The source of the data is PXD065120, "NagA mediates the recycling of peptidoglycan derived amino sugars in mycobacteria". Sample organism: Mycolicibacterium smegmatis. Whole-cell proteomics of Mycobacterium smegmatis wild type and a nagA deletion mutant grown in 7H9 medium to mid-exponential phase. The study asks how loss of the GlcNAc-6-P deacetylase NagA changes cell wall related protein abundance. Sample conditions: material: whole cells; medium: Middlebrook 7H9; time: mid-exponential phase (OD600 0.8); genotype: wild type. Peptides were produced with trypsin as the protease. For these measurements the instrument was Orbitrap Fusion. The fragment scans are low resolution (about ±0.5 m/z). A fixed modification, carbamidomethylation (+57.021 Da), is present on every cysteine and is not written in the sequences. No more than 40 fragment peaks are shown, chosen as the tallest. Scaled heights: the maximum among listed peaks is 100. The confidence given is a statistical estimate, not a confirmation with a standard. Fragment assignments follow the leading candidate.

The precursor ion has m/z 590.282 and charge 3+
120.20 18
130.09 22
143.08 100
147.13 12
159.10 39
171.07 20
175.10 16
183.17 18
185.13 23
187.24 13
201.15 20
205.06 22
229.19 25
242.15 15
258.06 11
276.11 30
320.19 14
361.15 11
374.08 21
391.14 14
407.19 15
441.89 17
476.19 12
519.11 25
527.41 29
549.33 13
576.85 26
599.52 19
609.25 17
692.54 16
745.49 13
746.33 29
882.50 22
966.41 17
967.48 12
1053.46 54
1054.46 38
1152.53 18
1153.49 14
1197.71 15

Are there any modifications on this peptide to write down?
None.

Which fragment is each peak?
175.10: y1 | 276.11: y2 | 407.19: y3 | 609.25: y5 | 746.33: y6 | 966.41: y8 | 1053.46: y9 | 527.41: y9²⁺ | 1152.53: y10 | 576.85: y10²⁺ | 229.19: b2 | 258.06: y2-H2O | 201.15: a2 | 120.20: immonium F | 967.48: y8 M+1 | 1054.46: y9 M+1 | 1153.49: y10 M+1

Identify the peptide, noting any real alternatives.
IDFGALVSGYHSDMTR
Certainty: firm
Could also be: none found

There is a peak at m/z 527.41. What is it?
The identity of the m/z 527.41 peak is y9²⁺: the last 9 residues (SGYHSDMTR), charge 2+.

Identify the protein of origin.
Cytoplasmic peptidase PepQ (pepQ, I7FL25), residues 219 to 234.

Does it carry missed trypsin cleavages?
No.

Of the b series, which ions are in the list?
b2.